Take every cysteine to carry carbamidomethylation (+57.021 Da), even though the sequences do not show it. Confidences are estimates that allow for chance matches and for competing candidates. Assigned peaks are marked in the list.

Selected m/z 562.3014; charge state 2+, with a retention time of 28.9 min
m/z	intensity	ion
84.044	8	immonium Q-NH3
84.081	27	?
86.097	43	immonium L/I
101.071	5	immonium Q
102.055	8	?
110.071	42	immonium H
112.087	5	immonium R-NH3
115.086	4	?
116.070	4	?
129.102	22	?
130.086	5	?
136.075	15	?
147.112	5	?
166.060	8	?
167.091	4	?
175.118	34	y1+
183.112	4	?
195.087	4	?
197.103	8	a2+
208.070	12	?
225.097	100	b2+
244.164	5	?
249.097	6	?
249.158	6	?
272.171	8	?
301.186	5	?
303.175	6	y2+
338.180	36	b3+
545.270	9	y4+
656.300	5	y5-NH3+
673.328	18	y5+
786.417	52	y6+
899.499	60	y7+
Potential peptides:
#1 SHLLQQNQR (0.99)
Theoretical neutral mass: 1122.5894 Da
Precursor error: -1.0 ppm
Backbone bonds with an ion: 6 of 8
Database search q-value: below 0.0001
Residues whose order the peaks leave open: S1-H2, Q6-N7

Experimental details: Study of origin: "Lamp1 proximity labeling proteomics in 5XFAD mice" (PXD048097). The sample was prepared from Mus musculus. For digestion, trypsin was used. Instrument and fragmentation method: Q Exactive, HCD.